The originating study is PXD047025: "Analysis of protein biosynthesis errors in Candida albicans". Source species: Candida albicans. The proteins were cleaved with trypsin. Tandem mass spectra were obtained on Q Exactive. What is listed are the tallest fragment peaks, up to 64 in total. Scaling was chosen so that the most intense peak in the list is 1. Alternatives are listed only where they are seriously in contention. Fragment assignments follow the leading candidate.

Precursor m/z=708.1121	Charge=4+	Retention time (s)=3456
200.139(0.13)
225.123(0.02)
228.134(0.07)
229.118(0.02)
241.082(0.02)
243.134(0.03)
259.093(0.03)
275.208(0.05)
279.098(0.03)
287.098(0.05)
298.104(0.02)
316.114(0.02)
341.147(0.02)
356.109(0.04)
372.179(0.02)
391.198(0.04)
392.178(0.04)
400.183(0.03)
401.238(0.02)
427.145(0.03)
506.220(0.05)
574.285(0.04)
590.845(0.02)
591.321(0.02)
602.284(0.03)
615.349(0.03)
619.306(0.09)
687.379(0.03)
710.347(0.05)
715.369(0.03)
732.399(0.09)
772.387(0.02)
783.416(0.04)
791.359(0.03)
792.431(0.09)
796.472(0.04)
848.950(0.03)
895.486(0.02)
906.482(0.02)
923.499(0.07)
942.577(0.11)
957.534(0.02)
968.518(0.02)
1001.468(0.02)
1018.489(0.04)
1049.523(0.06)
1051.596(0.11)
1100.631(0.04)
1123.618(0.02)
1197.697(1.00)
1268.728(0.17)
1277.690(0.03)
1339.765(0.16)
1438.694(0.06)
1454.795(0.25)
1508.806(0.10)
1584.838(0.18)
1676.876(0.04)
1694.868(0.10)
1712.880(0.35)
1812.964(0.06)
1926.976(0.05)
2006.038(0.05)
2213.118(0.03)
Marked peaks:
  275.208 y(2)
  942.577 y(8)
  1100.631 y(10)
  1197.697 y(11)
  1268.728 y(12)
  1339.765 y(13)
  1454.795 y(14)
  792.431 y(15)²⁺
  1712.880 y(16)
  906.482 y(17)²⁺
  1926.976 y(18)
  1049.523 y(20)²⁺
  228.134 b(2)
  391.198 b(3)
  506.220 b(4)
  619.306 b(5)
  732.399 b(6)
  1018.489 b(9)
  590.845 y(11)-NH3²⁺
  783.416 y(15)-H2O²⁺
  1694.868 y(16)-H2O
  602.284 b(5)-NH3
  715.369 b(6)-NH3
  772.387 b(7)-NH3
  1001.468 b(9)-NH3
  200.139 a(2)
  229.118 internal DL
  241.082 internal EE-H2O
  259.093 internal EE
  279.098 internal YD
  287.098 internal GND
  298.104 internal EDA-H2O
  316.114 internal EDA
  400.183 internal LGND
Best match: NLYDLLGNDVEEDAAPSAPSREVVKK (secure)
Modifications: none
Theoretical neutral mass: 2828.4192 Da
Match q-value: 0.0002
Source protein: Ribosome-associated protein STM1 (STM1, A0A1D8PK71)
Taxon: Candida albicans
Neutral mass: 2828.419 Da
Residues the ladder does not order: N1-L2, G7-N8, S17-A18, P19-V24